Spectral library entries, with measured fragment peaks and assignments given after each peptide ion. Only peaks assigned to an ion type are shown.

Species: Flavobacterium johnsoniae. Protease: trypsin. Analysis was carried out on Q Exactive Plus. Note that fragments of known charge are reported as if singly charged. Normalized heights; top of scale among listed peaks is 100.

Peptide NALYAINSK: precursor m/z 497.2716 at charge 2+
<84.081, 55> = K-NH3 immonium;
<86.097, 88> = L/I immonium;
<87.056, 30> = a1;
<129.102, 100> = y1-H2O;
<130.087, 19> = y1-NH3;
<136.075, 56> = Y immonium;
<147.112, 22> = y1;
<158.092, 76> = a2;
<186.087, 53> = b2;
<234.144, 13> = y2;
<235.107, 6> = int. YA;
<282.143, 8> = b3-NH3;
<299.171, 36> = b3;
<348.189, 37> = y3;
<461.270, 16> = y4;
<462.229, 7> = b4;
<532.307, 30> = y5;
<695.370, 85> = y6;
<808.452, 32> = y7
Conf.: 99%